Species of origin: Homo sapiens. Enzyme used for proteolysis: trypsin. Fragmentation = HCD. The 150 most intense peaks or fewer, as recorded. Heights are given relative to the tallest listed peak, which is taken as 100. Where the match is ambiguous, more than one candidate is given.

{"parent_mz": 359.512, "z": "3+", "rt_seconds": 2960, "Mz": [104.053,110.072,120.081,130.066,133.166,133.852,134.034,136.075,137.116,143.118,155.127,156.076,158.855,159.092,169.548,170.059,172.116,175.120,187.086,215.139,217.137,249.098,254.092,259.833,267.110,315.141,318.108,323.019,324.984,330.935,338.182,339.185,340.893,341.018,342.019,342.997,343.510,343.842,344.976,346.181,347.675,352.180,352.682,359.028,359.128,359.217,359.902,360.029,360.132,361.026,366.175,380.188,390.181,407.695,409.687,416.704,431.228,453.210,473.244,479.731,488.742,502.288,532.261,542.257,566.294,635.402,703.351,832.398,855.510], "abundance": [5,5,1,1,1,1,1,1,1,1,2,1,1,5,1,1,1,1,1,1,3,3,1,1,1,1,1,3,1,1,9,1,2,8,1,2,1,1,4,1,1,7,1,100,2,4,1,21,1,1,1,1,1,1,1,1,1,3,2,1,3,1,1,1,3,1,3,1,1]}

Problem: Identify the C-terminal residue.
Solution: R = arginine.

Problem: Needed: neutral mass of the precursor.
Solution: 1075.514 Da; that is (m/z − 1.00728) times 3.

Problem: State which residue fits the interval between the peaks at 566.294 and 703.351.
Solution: Measured gap 137.057 versus residue mass 137.059: a match to histidine (H).

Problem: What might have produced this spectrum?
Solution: MLQ(deam)HIDYR
ID confidence: very strong, 99%

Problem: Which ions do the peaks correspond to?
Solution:
  104.053 immonium M
  110.072 immonium H
  136.075 immonium Y
  175.120 y1
  217.137 a2
  267.110 internal Q(deam)H
  338.182 y2
  339.185 y2 iso1
  346.181 a3
  352.180 y5^2+
  352.682 y5^2+ iso1
  366.175 internal HID
  407.695 y6-H2O^2+
  416.704 y6^2+
  453.210 y3
  473.244 y7^2+
  566.294 y4
  703.351 y5
  832.398 y6

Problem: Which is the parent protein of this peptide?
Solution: Small nuclear ribonucleoprotein-associated proteins B and B' (SNRPB, P14678), residues 9 to 16 (other genes whose proteins hold it: 1).